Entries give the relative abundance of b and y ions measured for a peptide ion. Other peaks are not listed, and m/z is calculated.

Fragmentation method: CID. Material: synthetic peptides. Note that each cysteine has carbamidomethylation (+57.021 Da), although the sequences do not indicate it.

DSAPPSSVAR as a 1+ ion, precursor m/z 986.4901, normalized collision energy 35
345.22 1 y3
371.16 1 b4
432.26 1 y4
468.21 1 b5
519.29 1 y5
555.24 1 b6
616.34 1 y6
642.27 1 b7
713.39 8 y7
741.34 1 b8
784.43 2 y8
812.38 1 b9
871.46 100 y9

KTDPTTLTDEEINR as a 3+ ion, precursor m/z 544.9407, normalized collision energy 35
173.09 5 b3(2+)
175.12 24 y1
230.15 3 b2
266.15 2 y4(2+)
272.14 18 b5(2+)
289.16 37 y2
322.67 1 b6(2+)
330.67 7 y5(2+)
345.18 15 b3
379.21 25 b7(2+)
388.18 37 y6(2+)
402.25 64 y3
429.73 51 b8(2+)
438.71 43 y7(2+)
442.23 4 b4
487.25 53 b9(2+)
495.25 23 y8(2+)
531.29 50 y4
551.77 7 b10(2+)
596.30 3 y10(2+)
616.29 45 b11(2+)
644.33 43 b6
660.33 100 y5
672.83 30 b12(2+)
702.34 8 y12(2+)
729.85 30 b13(2+)
752.86 5 y13(2+)
757.41 63 b7
775.36 44 y6
858.46 25 b8
876.41 33 y7
973.48 7 b9
989.49 1 y8
1090.54 1 y9
1102.53 2 b10
1231.57 1 b11

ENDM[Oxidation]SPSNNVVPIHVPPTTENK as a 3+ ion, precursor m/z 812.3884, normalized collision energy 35
244.09 1 b2
246.13 1 y4(2+)
261.16 1 y2
345.18 1 y6(2+)
359.12 1 b3
390.20 1 y3
393.70 1 y7(2+)
443.24 1 y8(2+)
491.25 1 y4
506.16 1 b4
511.77 4 y9(2+)
568.31 2 y10(2+)
592.29 1 y5
593.19 3 b5
616.84 100 y11(2+)
666.37 20 y12(2+)
689.35 2 y6
715.90 5 y13(2+)
772.93 9 y14(2+)
775.85 3 b14(2+)
777.27 3 b7
786.40 22 y7
825.38 1 b15(2+)
829.95 5 y15(2+)
873.46 5 y16(2+)
873.91 5 b16(2+)
885.47 4 y8
891.31 2 b8
921.99 89 y17(2+)
922.44 89 b17(2+)
965.51 36 y18(2+)
972.96 2 b18(2+)
1005.36 1 b9
1022.53 3 y9
1023.48 1 b19(2+)
1039.02 7 y19(2+)
1088.00 8 b20(2+)
1096.54 5 y20(2+)
1104.43 2 b10
1135.61 1 y10
1145.03 2 b21(2+)
1153.56 1 y21(2+)
1203.49 5 b11
1232.66 5 y11
1300.55 1 b12
1331.73 1 y12
1413.63 1 b13
1430.80 1 y13
1649.76 1 b15

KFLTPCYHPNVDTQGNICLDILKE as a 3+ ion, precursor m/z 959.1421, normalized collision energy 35
276.16 5 y2
276.17 5 b2
294.18 1 b5(2+)
309.18 1 y5(2+)
374.20 1 b6(2+)
389.24 21 y3
389.25 21 b3
490.30 13 b4
502.28 15 y8(2+)
502.32 15 y4
524.26 4 b8(2+)
559.30 3 y9(2+)
587.36 4 b5
587.81 1 y10(2+)
617.35 13 y5
629.81 10 b10(2+)
679.34 16 b11(2+)
702.36 2 y12(2+)
730.43 11 y6
736.85 49 b12(2+)
747.39 5 b6
787.38 13 b13(2+)
809.41 2 y14(2+)
851.41 29 b14(2+)
866.43 5 y15(2+)
879.92 7 b15(2+)
890.47 29 y7
910.45 23 b7
914.96 90 y16(2+)
936.94 8 b16(2+)
983.49 17 y17(2+)
993.48 43 b17(2+)
1003.55 10 y8
1047.51 60 b8
1065.02 6 y18(2+)
1073.50 12 b18(2+)
1117.59 8 y9
1130.04 7 b19(2+)
1144.56 4 b9
1174.61 29 y10
1187.55 66 b20(2+)
1193.56 100 y20(2+)
1258.60 2 b10
1302.67 17 y11
1357.67 2 b11
1364.68 4 b23(2+)
1374.16 99 y23(2+)
1403.72 23 y12
1472.70 4 b12
1518.75 13 y13
1573.75 1 b13
1617.82 2 y14
1701.81 1 b14
1731.86 1 y15
1828.91 6 y16
1872.87 1 b16
1965.97 1 y17
1985.95 1 b17

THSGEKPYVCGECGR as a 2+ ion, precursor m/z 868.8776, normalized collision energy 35
326.15 3 b3
392.17 6 y3
500.25 1 b9(2+)
500.70 1 y8(2+)
512.21 14 b5
521.21 1 y4
549.23 1 y9(2+)
578.24 5 y5
613.28 4 y10(2+)
640.30 15 b6
673.30 1 b12(2+)
706.31 2 y12(2+)
738.27 11 y6
749.82 22 y13(2+)
753.31 1 b13(2+)
818.35 4 y14(2+)
837.33 6 y7
900.42 3 b8
999.49 5 b9
1000.40 6 y8
1097.45 100 y9
1159.52 3 b10
1216.54 1 b11
1225.55 16 y10
1345.58 2 b12
1354.59 2 y11
1411.61 14 y12
1498.64 10 y13
1562.64 1 b14

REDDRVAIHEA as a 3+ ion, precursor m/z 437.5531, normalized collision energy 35
201.09 14 b3(2+)
219.10 2 y2
235.12 1 y4(2+)
258.61 1 b4(2+)
270.64 1 y5(2+)
286.15 1 b2
320.18 1 y6(2+)
336.66 3 b5(2+)
356.16 3 y3
386.19 1 b6(2+)
398.23 12 y7(2+)
401.18 64 b3
421.71 4 b7(2+)
455.74 100 y8(2+)
469.24 1 y4
478.25 26 b8(2+)
513.25 1 y9(2+)
516.20 7 b4
540.28 1 y5
546.78 91 b9(2+)
611.30 1 b10(2+)
639.35 1 y6
672.31 1 b5
771.37 1 b6
795.45 1 y7
842.41 1 b7
910.47 1 y8
955.50 1 b8

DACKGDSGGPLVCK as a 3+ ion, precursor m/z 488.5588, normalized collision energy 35
147.11 2 y1
187.07 11 b2
203.61 1 y3(2+)
238.10 1 b4(2+)
260.15 1 y4(2+)
266.61 1 b5(2+)
307.14 14 y2
308.68 75 y5(2+)
324.13 1 b6(2+)
337.19 23 y6(2+)
347.10 3 b3
365.70 9 y7(2+)
367.64 5 b7(2+)
396.15 6 b8(2+)
406.21 25 y3
409.22 7 y8(2+)
424.66 25 b9(2+)
466.73 1 y9(2+)
473.19 4 b10(2+)
475.20 2 b4
495.24 1 y10(2+)
519.30 10 y4
529.73 11 b11(2+)
532.22 1 b5
559.29 11 y11(2+)
579.27 14 b12(2+)
616.35 35 y5
639.30 100 y12(2+)
647.25 6 b6
659.28 13 b13(2+)
673.37 9 y6
730.39 6 y7
734.28 6 b7
791.30 6 b8
817.42 2 y8
848.32 24 b9
945.37 1 b10
989.47 1 y10
1058.46 1 b11
1157.53 1 b12

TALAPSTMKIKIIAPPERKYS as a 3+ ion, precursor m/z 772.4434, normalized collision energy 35
269.11 1 y2
277.16 1 y4(2+)
286.18 6 b3
357.21 4 b4
390.21 1 y6(2+)
397.21 1 y3
438.73 7 y7(2+)
451.24 1 b9(2+)
454.27 1 b5
474.25 1 y8(2+)
507.79 1 b10(2+)
530.79 1 y9(2+)
541.30 1 b6
553.31 1 y4
571.83 1 b11(2+)
587.33 2 y10(2+)
628.38 2 b12(2+)
642.35 1 b7
651.38 2 y11(2+)
682.35 1 y5
684.92 1 b13(2+)
707.92 1 y12(2+)
720.44 5 b14(2+)
773.39 1 b8
779.40 2 y6
817.49 1 b16(2+)
837.49 1 y14(2+)
876.46 29 y7
882.01 2 b17(2+)
888.02 1 y15(2+)
901.48 1 b9
931.53 3 y16(2+)
947.49 8 y8
960.06 1 b18(2+)
980.06 100 y17(2+)
1014.57 2 b10
1015.58 26 y18(2+)
1024.11 2 b19(2+)
1060.58 4 y9
1072.12 17 y19(2+)
1105.64 1 b20(2+)
1107.64 1 y20(2+)
1142.66 1 b11
1173.66 1 y10
1255.74 1 b12
1301.76 1 y11
1368.83 1 b13
1414.84 1 y12
1439.87 1 b14
1542.94 1 y13

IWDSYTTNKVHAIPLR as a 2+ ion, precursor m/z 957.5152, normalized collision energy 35
288.20 1 y2
300.17 2 b2
385.26 55 y3
415.20 3 b3
467.30 1 y8(2+)
498.34 23 y4
502.23 2 b4
524.32 1 y9(2+)
555.27 1 b9(2+)
569.38 31 y5
574.85 1 y10(2+)
625.37 6 y11(2+)
665.29 3 b5
673.33 1 b11(2+)
706.44 100 y6
708.85 1 b12(2+)
750.42 67 y13(2+)
765.39 1 b13(2+)
766.34 3 b6
805.50 53 y7
807.93 33 y14(2+)
867.39 2 b7
870.46 2 b15(2+)
900.97 25 y15(2+)
933.60 23 y8
981.43 3 b8
1047.64 26 y9
1109.53 6 b9
1148.69 33 y10
1208.59 35 b10
1249.74 44 y11
1345.65 19 b11
1412.80 10 y12
1416.69 21 b12
1499.83 6 y13
1529.77 68 b13
1614.86 10 y14
1626.83 1 b14
1739.91 6 b15
1800.94 1 y15